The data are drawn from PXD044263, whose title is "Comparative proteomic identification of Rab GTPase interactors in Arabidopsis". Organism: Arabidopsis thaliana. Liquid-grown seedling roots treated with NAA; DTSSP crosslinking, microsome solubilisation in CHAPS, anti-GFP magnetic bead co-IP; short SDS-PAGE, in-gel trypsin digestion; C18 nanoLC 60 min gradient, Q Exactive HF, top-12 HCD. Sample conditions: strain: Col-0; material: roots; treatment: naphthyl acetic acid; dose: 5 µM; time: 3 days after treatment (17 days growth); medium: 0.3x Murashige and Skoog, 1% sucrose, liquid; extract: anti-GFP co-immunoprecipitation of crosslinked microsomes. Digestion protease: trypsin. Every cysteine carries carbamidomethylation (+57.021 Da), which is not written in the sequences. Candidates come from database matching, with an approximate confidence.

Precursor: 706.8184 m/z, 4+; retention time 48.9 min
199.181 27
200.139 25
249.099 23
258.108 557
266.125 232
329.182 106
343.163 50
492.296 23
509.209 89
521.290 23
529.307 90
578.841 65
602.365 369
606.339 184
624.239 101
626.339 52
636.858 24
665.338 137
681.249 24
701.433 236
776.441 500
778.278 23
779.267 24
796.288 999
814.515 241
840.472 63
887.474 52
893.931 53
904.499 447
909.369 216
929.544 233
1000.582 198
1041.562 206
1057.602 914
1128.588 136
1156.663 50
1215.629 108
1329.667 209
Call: HQNEDGDLEDDNINSSHQGINFAVR
Match confidence: 0.99
Mods: none; Elemental formula: C115H174N38O46; Theoretical neutral mass: 2823.2444 Da; Precursor mass error: +0.0 ppm; Cleavages seen: 15 of 24; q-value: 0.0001; Order not shown by the fragments: H1-Q2, N3-E4, D10-I13, G19-I20, F22-R25
Peak assignments:
492.296 y4
606.339 y5
776.441 y7
904.499 y8
1041.562 y9
521.290 y9++
1128.588 y10
1215.629 y11
1329.667 y12
665.338 y12++
893.931 y16++
266.125 b2
509.209 b4
624.239 b5
681.249 b6
796.288 b7
909.369 b8
887.474 y8-NH3
249.099 b2-NH3
778.278 b7-H2O
779.267 b7-NH3
343.163 DNI internal
Looks chimeric with: AADVGADLVGKIER/2 at m/z 707.39, with b3 258.108, y5 602.365, y6 701.433, y7 814.515, y8 929.544, y9 1000.582, y10 1057.602, y11 1156.663